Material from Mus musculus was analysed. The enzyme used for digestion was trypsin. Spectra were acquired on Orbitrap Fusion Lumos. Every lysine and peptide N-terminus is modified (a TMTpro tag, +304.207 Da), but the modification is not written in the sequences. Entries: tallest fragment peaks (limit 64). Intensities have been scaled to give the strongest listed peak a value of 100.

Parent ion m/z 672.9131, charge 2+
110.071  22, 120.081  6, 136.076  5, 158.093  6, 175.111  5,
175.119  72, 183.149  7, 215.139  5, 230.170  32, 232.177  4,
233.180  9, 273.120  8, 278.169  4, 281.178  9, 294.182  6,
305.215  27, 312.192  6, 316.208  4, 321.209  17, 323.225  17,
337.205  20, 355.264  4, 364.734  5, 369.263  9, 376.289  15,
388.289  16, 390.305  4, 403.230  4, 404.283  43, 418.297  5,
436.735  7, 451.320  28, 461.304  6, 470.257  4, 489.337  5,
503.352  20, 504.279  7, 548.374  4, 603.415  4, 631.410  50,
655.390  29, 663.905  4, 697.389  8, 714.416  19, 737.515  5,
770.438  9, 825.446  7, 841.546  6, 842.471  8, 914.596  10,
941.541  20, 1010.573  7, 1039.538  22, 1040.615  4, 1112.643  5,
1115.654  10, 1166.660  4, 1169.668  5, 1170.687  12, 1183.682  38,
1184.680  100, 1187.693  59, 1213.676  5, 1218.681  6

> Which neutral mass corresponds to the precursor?
1343.812 Da. Working: subtract the proton mass 1.00728 from the m/z, then multiply by 2.

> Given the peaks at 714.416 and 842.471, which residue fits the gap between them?
The distance between the peaks is 128.055, which fits the residue mass of glutamine (Q), 128.059.

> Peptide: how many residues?
9 amino acid residues.

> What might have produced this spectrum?
* VVQPLTLDR, probability 0.99

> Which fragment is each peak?
175.119 -> y1 | 631.410 -> b3 | 404.283 -> b1 | 305.215 -> tag ion | 941.541 -> y8 | 503.352 -> b2 | 714.416 -> y6 | 376.289 -> a1 | 842.471 -> y7 | 697.389 -> y6-NH3 | 273.120 -> y2-NH3 | 825.446 -> y7-NH3 | 504.279 -> y4 | 841.546 -> b5 | 294.182 -> int. PLT-H2O | 312.192 -> int. PLT | 158.093 -> y1-NH3 | 663.905 -> p-H2O++ | 603.415 -> a3 | 403.230 -> y3

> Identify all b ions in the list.
b1, b2, b3 and b5.

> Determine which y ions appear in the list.
y1, y3, y4, y6, y7 and y8.